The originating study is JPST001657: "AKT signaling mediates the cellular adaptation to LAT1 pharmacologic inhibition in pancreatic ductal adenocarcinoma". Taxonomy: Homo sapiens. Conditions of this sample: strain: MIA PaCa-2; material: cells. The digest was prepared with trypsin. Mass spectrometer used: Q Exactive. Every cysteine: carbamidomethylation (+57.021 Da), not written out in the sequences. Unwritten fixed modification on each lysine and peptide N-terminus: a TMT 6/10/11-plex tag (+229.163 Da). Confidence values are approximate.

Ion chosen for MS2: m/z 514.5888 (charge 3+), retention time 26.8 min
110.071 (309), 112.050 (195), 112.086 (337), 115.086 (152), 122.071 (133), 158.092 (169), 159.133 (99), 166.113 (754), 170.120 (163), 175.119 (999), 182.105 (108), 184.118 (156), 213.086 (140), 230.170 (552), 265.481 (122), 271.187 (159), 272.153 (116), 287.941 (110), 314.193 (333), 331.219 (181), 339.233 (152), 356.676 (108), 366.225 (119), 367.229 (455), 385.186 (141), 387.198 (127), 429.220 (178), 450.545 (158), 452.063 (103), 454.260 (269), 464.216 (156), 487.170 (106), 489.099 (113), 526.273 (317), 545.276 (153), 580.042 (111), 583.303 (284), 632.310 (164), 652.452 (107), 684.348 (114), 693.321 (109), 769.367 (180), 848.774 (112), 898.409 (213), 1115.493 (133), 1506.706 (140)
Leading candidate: HSEEGETPDRR (near certain, 99%)
Modifications: only the fixed ones
Share of listed intensity explained: 67%
Order taken from the database: P8-D9
Interpreted peaks: {"y1": 175.119, "y2": 331.219, "y2²⁺": 166.113, "y4²⁺": 272.153, "y6²⁺": 387.198, "b1": 367.229, "b1²⁺": 184.118, "b2": 454.260, "b3": 583.303, "b4²⁺": 356.676, "b5": 769.367, "b5²⁺": 385.186, "b6": 898.409, "y1-NH3": 158.092, "y2-NH3": 314.193, "y3-NH3": 429.220, "y4-NH3": 526.273, "a1": 339.233, "PD internal": 213.086, "immonium H": 110.071, "immonium R-NH3": 112.086, "intact tag": 230.170}